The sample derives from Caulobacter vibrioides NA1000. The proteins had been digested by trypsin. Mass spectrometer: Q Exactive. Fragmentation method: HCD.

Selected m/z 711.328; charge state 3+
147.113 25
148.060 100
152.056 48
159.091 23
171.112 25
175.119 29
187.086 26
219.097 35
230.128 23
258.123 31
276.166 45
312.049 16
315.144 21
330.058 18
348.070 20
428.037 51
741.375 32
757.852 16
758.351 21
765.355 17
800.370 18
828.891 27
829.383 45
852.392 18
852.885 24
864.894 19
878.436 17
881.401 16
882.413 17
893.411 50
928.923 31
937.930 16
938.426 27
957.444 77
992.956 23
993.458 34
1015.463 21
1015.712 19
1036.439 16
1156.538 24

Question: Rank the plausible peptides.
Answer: AWGLVDHVYDSRDAAEAGAE 0.99

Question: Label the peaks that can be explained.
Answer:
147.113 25 ?
148.060 100 y1
152.056 48 ?
159.091 23 Imm-W
171.112 25 internal-GL
175.119 29 ?
187.086 26 ?
219.097 35 y2
230.128 23 a2
258.123 31 b2
276.166 45 ?
312.049 16 ?
315.144 21 b3
330.058 18 ?
348.070 20 ?
428.037 51 ?
741.375 32 ?
757.852 16 b13++
758.351 21 b13++ 13C
765.355 17 ?
800.370 18 ?
828.891 27 b15++
829.383 45 ?
852.392 18 ?
852.885 24 ?
864.894 19 ?
878.436 17 ?
881.401 16 ?
882.413 17 ?
893.411 50 b16++
928.923 31 b17++
937.930 16 y18++
938.426 27 y18++ 13C
957.444 77 b18++
992.956 23 b19++
993.458 34 b19++ 13C
1015.463 21 ?
1015.712 19 ?
1036.439 16 ?
1156.538 24 b10

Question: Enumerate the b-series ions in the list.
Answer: b2, b3, b10, b13, b15, b16, b17, b18 and b19.

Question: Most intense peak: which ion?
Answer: The signal at m/z 148.060 corresponds to y1, namely the last residue (E), charge 1+.